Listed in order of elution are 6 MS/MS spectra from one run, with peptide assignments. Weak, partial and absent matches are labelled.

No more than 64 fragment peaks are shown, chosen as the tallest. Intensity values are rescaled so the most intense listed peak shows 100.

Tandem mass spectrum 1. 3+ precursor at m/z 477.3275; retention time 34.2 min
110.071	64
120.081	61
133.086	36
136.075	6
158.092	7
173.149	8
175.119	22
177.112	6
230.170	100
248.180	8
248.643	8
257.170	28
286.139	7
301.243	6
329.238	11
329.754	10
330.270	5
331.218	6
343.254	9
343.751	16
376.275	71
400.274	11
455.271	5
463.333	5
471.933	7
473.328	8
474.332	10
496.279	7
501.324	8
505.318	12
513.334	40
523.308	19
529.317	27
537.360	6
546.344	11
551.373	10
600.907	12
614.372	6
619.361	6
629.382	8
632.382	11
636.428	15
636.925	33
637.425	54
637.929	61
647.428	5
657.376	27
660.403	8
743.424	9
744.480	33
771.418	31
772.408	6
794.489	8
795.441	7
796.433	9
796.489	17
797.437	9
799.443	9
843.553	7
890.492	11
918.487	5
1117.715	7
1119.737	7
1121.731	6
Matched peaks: cleaved tag (230.170); a1 (301.243); b1 (329.238); b2++ (343.751); y1 (376.275); y6++ (551.373); y4 (647.428); y5 (744.480)
Putative peptide: [+229.1629]-VK[+229.1629]PSALK[+229.1629]
Conf.: 30%
Other candidates: [+229.1629]-VK[+229.1629]PGLTK[+229.1629] 25%
More than one sequence is compatible with the scan.

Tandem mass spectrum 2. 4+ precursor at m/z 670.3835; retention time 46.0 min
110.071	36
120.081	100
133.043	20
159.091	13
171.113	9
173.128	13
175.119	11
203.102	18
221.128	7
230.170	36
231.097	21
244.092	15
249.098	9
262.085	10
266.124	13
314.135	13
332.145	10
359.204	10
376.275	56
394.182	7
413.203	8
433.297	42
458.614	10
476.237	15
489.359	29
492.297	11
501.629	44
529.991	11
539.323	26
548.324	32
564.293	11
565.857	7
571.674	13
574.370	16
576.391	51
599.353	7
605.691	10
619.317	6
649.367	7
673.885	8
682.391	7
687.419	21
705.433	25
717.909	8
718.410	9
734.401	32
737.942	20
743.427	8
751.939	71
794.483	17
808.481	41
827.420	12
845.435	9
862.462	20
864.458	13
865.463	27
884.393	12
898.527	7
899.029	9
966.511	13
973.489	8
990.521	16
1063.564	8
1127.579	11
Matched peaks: immonium C(cam) (133.043); cleaved tag (230.170); y1 (376.275); b8+++ (458.614); y2 (489.359); b9+++ (501.629); b10+++ (539.323); b6-NH3++ (565.857); b11+++ (571.674); b6++ (574.370); y3 (576.391); b8++ (687.419); y4 (705.433); b9-NH3++ (743.427); b9++ (751.939); b10++ (808.481); y5 (865.463); b12-H2O++ (898.527); b12-H2O++ M+1 (899.029); y6 (966.511); y7 (1063.564)
Putative peptide: [+229.1629]-RYAGLK[+229.1629]PEELPTC[+57.0215]ESLK[+229.1629]
Conf.: 99%
Other candidates: n/a

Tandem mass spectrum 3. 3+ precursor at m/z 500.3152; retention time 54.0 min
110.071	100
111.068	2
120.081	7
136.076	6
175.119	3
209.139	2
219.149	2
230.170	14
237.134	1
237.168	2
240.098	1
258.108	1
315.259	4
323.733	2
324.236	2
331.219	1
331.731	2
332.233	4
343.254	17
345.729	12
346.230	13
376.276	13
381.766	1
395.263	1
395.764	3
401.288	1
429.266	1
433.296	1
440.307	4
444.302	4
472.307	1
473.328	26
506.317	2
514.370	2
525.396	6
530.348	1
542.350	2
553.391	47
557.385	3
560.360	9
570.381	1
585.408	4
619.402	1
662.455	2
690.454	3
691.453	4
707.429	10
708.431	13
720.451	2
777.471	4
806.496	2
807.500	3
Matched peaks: immonium H (110.071); immonium Y (136.076); y1 (175.119); cleaved tag (230.170); b1 (331.219); y3 (401.288); b2 (444.302); y4 (514.370); b3 (557.385); y5 (585.408); b4 (720.451); b5 (777.471)
Putative peptide: [+229.1629]-TLLYGHAILLR
Conf.: 99%
Other candidates: n/a
Looks chimeric with: [+229.1629]-IPLHVFSPK[+229.1629], 3+, precursor 499.32. Ions: y1 (376.276); b2 (440.307); y2 (473.328); b3 (553.391); y3 (560.360); b4 (690.454); y4 (707.429); y5 (806.496)

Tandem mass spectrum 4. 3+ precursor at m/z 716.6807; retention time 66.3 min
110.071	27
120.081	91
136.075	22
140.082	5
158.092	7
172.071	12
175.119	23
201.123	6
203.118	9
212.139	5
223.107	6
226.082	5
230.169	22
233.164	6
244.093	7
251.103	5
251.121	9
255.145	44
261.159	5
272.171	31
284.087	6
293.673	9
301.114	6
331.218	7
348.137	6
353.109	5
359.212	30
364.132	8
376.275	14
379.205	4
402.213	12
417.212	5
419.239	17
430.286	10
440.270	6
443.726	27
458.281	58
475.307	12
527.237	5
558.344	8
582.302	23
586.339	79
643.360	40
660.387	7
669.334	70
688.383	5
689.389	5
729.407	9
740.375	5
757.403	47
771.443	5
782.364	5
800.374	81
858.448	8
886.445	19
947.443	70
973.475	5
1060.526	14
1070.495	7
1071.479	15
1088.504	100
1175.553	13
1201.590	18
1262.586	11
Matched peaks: immonium F (120.081); immonium Y (136.075); y1-NH3 (158.092); internal GN (172.071); y1 (175.119); internal SY-CO (223.107); internal NE-H2O (226.082); cleaved tag (230.169); internal LF-CO (233.164); internal NE (244.093); internal SY (251.103); y2-NH3 (255.145); internal LF (261.159); y2 (272.171); internal GNE (301.114); a1 (331.218); b1 (359.212); y3-NH3 (402.213); y3 (419.239); a2 (430.286); b2-H2O (440.270); b2 (458.281); a3 (558.344); y4 (582.302); b3 (586.339); b4 (643.360); y5 (669.334); a5 (729.407); b5-NH3 (740.375); b5 (757.403); y6-H2O (782.364); y6 (800.374); a6 (858.448); b6 (886.445); y7 (947.443); b7 (973.475); y8 (1060.526); b8-H2O (1070.495); b8-NH3 (1071.479); b8 (1088.504); y9 (1175.553); b9 (1201.590); y10 (1262.586)
Putative peptide: [+229.1629]-EVQGNESDLFMSYFPR
Conf.: 99%
Other candidates: n/a

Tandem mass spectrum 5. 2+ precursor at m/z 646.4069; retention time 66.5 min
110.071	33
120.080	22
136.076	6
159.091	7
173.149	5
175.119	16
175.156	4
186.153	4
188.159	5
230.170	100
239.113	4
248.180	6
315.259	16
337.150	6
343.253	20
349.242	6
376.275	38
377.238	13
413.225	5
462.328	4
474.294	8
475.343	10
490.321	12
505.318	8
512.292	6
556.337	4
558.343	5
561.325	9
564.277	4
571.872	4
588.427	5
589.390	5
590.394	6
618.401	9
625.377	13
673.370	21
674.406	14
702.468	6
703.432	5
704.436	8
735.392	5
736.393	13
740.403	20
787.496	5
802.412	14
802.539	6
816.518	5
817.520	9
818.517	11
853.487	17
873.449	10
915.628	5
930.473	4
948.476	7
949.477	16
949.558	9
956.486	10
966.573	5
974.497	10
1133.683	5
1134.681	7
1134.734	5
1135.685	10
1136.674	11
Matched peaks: cleaved tag (230.170); a1 (315.259); b1 (343.253); y1 (376.275); b2 (474.294); y2 (505.318); b3 (561.325); y3 (618.401); b4 (674.406); b5 (787.496); y5 (818.517); y6 (949.558)
Putative peptide: [+229.1629]-LMSLLEK[+229.1629]
Conf.: 99%
Other candidates: n/a
Looks chimeric with: [+229.1629]-GIGTDEATIIDIVTHR, 3+, precursor 647.36. Ions: y1 (175.119); y3 (413.225); y4 (512.292); b4 (558.343); y5 (625.377); b5 (673.370); y6 (740.403); b6 (802.412); y7 (853.487); b7 (873.449); y8 (966.573); b8 (974.497)

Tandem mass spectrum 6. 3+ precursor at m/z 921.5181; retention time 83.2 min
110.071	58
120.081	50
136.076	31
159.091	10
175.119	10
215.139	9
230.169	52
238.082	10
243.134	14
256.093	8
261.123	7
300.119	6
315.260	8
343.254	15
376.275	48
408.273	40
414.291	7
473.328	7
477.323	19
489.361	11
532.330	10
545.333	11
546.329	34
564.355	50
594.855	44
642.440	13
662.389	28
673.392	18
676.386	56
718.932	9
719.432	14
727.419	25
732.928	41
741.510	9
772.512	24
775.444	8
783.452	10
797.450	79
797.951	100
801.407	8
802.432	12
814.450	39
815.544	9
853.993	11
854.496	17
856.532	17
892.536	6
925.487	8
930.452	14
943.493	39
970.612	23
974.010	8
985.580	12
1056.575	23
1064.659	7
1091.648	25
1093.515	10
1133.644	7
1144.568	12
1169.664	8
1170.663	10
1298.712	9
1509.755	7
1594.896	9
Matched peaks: immonium F (120.081); immonium Y (136.076); internal LE-CO (215.139); cleaved tag (230.169); internal LE (243.134); internal PY (261.123); a1 (315.260); b1 (343.254); y1 (376.275); b3++ (408.273); y2 (477.323); b5++ (546.329); y3 (564.355); b6++ (594.855); b7++ (676.386); y4 (727.419); b8++ (732.928); b9++ (797.450); b9++ M+1 (797.951); y5 (814.450); b3 (815.544); b10++ (853.993); b10++ M+1 (854.496); y6-H2O (925.487); y6 (943.493); y7 (1056.575); b5 (1091.648); y8 (1169.664); y8 M+1 (1170.663); y9 (1298.712)
Putative peptide: [+229.1629]-LK[+229.1629]DFEPYLEILESYSTK[+229.1629]
Conf.: 99%
Other candidates: n/a

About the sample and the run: Sample from Mus musculus. Tissue lysis in RIPA, acetone precipitation, trypsin digestion, TMT11plex labelling, ZIC-HILIC glycopeptide enrichment; Vanquish Neo nanoLC, Orbitrap Exploris 240, DDA stepped HCD. Recorded for this sample: strain: C57BL/6N; sex: male and female mixed in TMT set. Protease: trypsin. Instrument: Orbitrap Exploris 240, HCD.